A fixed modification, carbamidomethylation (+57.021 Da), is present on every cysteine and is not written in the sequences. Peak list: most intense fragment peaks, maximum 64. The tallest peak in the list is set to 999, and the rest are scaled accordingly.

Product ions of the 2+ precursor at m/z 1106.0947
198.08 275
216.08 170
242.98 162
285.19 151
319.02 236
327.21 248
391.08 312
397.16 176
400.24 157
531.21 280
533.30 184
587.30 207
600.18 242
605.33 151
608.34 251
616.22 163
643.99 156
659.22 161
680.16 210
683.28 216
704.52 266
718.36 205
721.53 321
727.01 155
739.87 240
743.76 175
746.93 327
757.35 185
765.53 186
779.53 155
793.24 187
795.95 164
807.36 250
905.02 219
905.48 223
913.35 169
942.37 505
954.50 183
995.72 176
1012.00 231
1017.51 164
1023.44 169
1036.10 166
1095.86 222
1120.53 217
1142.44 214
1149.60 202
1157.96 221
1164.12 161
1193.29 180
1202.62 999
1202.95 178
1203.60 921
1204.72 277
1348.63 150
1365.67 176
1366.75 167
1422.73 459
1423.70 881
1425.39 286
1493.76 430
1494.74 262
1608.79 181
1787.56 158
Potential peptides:
1. NTEFLLAGYPALNVLLYGSR	90%
Mods: none
Calculated monoisotopic mass: 2210.1736 Da
Precursor error: +0.6 ppm
Backbone bonds with an ion: 8 of 19
Observed mass: 2210.175 Da
Residues the ladder does not order: N1-T2, E3-L5, P10-N13, V14-Y17, G18-R20
Peak labels:
- y3 +GSR, 319.02
- y7, 807.36
- y11, 1202.62
- y12 +Y, 1365.67
- y12++, 683.28
- y13 +G, 1422.73
- y14 +A, 1493.76
- b2 +NT, 216.08
- b5 +EFL, 605.33
- b6 +L, 718.36
- y9-NH3, 1017.51
- y12-NH3, 1348.63
- b2-H2O, 198.08
- b3-H2O, 327.21
- b5-H2O, 587.30
- y12 isotope, 1366.75
- y14 isotope, 1494.74

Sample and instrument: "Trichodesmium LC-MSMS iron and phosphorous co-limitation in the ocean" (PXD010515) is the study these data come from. Sample: Trichodesmium erythraeum IMS101. Experimental condition: strain: IMS101. Proteins were proteolysed with trypsin. The mass spectrometer was Orbitrap Fusion. Fragments were measured at unit resolution, so match them within 0.5 m/z.